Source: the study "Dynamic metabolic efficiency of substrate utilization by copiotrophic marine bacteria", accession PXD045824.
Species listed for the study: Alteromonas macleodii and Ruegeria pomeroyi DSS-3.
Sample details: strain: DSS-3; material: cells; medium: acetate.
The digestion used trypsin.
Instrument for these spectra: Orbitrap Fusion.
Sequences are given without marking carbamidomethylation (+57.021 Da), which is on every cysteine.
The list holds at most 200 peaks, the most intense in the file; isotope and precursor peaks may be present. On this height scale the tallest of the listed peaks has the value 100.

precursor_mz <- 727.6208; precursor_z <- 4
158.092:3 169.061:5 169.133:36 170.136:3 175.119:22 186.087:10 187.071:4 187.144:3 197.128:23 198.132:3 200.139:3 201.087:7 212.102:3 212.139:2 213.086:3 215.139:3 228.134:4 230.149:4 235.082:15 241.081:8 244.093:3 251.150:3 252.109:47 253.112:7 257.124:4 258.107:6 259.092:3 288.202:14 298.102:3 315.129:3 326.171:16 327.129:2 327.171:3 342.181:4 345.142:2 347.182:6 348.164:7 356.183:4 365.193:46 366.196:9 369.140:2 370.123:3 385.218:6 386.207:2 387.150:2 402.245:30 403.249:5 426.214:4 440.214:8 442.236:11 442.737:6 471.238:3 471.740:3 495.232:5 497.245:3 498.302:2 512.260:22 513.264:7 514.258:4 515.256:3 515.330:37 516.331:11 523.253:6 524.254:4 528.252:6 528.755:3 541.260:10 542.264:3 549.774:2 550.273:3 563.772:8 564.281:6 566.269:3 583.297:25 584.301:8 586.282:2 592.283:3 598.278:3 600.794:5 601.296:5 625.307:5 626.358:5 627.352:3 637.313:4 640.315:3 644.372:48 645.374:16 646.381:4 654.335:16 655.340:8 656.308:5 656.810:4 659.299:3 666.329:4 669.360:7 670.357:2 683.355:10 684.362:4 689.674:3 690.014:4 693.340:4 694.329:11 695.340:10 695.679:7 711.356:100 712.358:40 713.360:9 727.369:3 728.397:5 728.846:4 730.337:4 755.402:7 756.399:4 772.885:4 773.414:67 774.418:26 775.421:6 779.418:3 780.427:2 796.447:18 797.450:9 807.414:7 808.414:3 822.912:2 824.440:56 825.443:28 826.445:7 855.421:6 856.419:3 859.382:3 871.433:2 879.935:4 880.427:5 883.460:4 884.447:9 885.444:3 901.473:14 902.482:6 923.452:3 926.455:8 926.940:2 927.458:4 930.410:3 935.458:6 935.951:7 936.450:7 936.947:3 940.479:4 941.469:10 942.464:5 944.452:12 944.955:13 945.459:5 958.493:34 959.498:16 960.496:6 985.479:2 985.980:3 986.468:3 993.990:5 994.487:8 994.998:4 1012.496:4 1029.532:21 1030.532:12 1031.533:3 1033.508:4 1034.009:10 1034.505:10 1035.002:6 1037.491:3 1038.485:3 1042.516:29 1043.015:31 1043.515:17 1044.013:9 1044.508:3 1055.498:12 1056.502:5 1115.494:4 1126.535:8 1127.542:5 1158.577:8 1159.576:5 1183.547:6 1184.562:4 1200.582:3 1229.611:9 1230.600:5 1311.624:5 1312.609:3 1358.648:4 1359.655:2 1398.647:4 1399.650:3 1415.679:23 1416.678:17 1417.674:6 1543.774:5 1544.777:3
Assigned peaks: 175.119 y1 | 288.202 y2 | 402.245 y3 | 515.330 y4 | 644.372 y5 | 773.414 y6 | 901.473 y7 | 958.493 y8 | 1029.532 y9 | 1158.577 y10 | 1229.611 y11 | 1358.648 y12 | 1415.679 y13 | 1543.774 y14 | 822.912 y15(2+) | 879.935 y16(2+) | 944.452 y17(2+) | 993.990 y18(2+) | 1042.516 y19(2+) | 252.109 b2 | 365.193 b3 | 512.260 b4 | 583.297 b5 | 654.335 b6 | 711.356 b7 | 356.183 b7(2+) | 824.440 b8 | 158.092 y1-NH3 | 385.218 y3-NH3 | 498.302 y4-NH3 | 626.358 y5-H2O | 755.402 y6-H2O | 883.460 y7-H2O | 884.447 y7-NH3 | 442.236 y7-H2O(2+) | 940.479 y8-H2O | 941.469 y8-NH3 | 471.238 y8-NH3(2+) | 1012.496 y9-NH3 | 1398.647 y13-NH3 | 935.458 y17-H2O(2+) | 985.479 y18-NH3(2+) | 1033.508 y19-H2O(2+) | 1034.009 y19-NH3(2+) | 235.082 b2-NH3 | 347.182 b3-H2O | 348.164 b3-NH3 | 495.232 b4-NH3 | 566.269 b5-NH3 | 637.313 b6-NH3 | 693.340 b7-H2O | 694.329 b7-NH3 | 807.414 b8-NH3 | 796.447 a8 | 169.061 int. GE-H2O | 169.133 int. PV-CO | 186.087 int. GQ | 187.071 int. GE | 197.128 int. PV | 200.139 int. LN-CO | 201.087 int. EA | 212.139 int. TK-H2O | 228.134 int. LN | 230.149 int. TK | 241.081 int. EE-H2O | 244.093 int. EN | 251.150 int. HL | 257.124 int. AGQ | 258.107 int. QE | 259.092 int. EE | 315.129 int. GQE | 326.171 int. PVE | 327.129 int. ENT-H2O | 345.142 int. ENT | 369.140 int. QEE-H2O | 387.150 int. QEE | 440.214 int. PVEN | 541.260 int. PVENT | 669.360 int. PVENTK | 170.136 int. PV-CO+i | 198.132 int. PV+i | 253.112 b2+i | 327.171 int. PVE+i | 366.196 b3+i | 403.249 y3+i | 442.737 y7-H2O(2+)+i | 471.740 y8-NH3(2+)+i | 513.264 b4+i | 516.331 y4+i | 542.264 int. PVENT+i | 584.301 b5+i | 645.374 y5+i | 646.381 y5+2i | 655.340 b6+i | 712.358 b7+i | 713.360 b7+2i | 756.399 y6-H2O+i | 774.418 y6+i | 775.421 y6+2i | 797.450 a8+i | 808.414 b8-NH3+i | 825.443 b8+i | 826.445 b8+2i | 885.444 y7-NH3+i | 902.482 y7+i | 944.955 y17(2+)+i | 945.459 y17(2+)+2i | 959.498 y8+i | 960.496 y8+2i | 985.980 y18-NH3(2+)+i | 994.487 y18(2+)+i | 994.998 y18(2+)+2i | 1030.532 y9+i | 1031.533 y9+2i | 1034.505 y19-NH3(2+)+i | 1035.002 y19-NH3(2+)+2i | 1043.015 y19(2+)+i | 1043.515 y19(2+)+2i | 1044.013 y19(2+)+3i | 1159.576 y10+i | 1359.655 y12+i | 1399.650 y13-NH3+i | 1416.678 y13+i | 1417.674 y13+2i | 1544.777 y14+i
Sequence: NHLFAAGIPVENTKGEAEAGQEELNIR - confident, 99%
Elemental formula: C125H199N37O43; Calculated mass: 2906.4522 Da; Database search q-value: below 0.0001; Protein: Gamma-glutamylisopropylamide synthetase, putative (SPO2607, Q5LQ88); Taxon: Ruegeria pomeroyi